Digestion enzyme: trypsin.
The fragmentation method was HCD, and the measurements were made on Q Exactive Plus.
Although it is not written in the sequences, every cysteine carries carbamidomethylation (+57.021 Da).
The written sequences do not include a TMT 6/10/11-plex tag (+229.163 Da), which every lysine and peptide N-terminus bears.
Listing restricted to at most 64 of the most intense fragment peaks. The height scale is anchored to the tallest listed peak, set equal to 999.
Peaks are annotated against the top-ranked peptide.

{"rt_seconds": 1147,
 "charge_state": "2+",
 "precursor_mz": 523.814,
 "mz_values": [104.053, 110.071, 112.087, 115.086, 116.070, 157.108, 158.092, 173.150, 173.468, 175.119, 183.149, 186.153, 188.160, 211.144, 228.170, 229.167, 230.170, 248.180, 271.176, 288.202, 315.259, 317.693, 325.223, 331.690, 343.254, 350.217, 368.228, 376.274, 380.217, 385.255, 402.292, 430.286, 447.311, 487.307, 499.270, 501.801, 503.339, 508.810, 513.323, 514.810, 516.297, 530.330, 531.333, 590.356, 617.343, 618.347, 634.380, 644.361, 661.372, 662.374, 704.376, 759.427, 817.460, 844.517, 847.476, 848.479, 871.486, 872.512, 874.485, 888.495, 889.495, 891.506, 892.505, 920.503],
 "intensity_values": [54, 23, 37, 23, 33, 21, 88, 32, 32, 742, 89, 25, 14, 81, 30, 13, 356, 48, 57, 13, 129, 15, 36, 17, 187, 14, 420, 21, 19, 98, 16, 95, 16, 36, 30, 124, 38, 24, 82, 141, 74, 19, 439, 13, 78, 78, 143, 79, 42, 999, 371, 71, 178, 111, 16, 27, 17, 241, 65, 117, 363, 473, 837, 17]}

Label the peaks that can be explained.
[(175.119, "y(1)+ +R"), (288.202, "y(2)+ +L"), (385.255, "y(3)+ +P"), (516.297, "y(4)+ +M"), (617.343, "y(5)+ +T"), (704.376, "y(6)+ +S"), (343.254, "b(1)+ +L"), (430.286, "b(2)+ +S"), (531.333, "b(3)+ +T"), (662.374, "b(4)+ +M"), (759.427, "b(5)+ +P"), (872.512, "b(6)+ +L"), (157.108, "y(1)-H2O+"), (158.092, "y(1)-NH3+"), (271.176, "y(2)-NH3+"), (368.228, "y(3)-NH3+"), (499.270, "y(4)-NH3+"), (513.323, "b(3)-H2O+"), (644.361, "b(4)-H2O+"), (315.259, "a(1)+"), (402.292, "a(2)+"), (503.339, "a(3)+"), (634.380, "a(4)+"), (844.517, "a(6)+"), (514.810, "precursor-H2O++"), (183.149, "int(PL-CO)"), (211.144, "int(PL)"), (104.053, "immonium M"), (112.087, "immonium R-NH3"), (230.170, "cleaved tag")]

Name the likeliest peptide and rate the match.
LSTMPLR
Match probability: 99%